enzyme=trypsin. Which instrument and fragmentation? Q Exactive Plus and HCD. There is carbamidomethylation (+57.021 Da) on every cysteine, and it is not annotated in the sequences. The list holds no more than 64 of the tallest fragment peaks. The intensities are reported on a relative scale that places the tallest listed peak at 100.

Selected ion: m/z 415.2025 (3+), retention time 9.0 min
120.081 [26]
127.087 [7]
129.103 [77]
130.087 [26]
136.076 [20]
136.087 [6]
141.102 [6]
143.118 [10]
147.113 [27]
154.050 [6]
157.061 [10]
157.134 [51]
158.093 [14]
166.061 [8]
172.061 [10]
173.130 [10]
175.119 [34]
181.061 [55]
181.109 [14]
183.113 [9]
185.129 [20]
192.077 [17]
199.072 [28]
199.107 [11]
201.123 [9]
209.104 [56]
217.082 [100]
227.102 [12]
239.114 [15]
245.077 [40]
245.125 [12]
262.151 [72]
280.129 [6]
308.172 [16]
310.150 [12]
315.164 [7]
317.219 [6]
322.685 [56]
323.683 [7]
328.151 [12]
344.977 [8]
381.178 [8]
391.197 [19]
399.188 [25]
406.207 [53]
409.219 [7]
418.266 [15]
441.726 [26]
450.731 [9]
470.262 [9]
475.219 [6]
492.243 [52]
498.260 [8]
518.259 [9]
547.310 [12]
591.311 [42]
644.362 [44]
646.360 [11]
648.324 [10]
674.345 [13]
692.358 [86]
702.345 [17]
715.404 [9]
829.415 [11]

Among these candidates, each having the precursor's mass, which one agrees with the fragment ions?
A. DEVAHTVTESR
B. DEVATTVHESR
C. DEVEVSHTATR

DEVAHTVTESR, choice A. Matched b and y ion counts: 9 for A, 6 for B and 3 for C.

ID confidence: 99%
Assignments:
| m/z | ion |
|---|---|
| 158.09 | y1-NH3 |
| 173.13 | internal TV-CO |
| 175.12 | y1 |
| 181.11 | internal AH-CO |
| 183.11 | internal TV-H2O |
| 201.12 | internal TV |
| 209.10 | internal AH |
| 217.08 | a2 |
| 239.11 | internal HT |
| 245.08 | b2 |
| 245.13 | y2-NH3 |
| 262.15 | y2 |
| 308.17 | internal VAH |
| 310.15 | internal AHT |
| 391.20 | y3 |
| 406.21 | y7-H2O++ |
| 409.22 | internal VAHT |
| 441.73 | y8-H2O++ |
| 450.73 | y8++ |
| 475.22 | y4-NH3 |
| 492.24 | y4 |
| 591.31 | y5 |
| 674.35 | y6-H2O |
| 692.36 | y6 |
| 829.42 | y7 |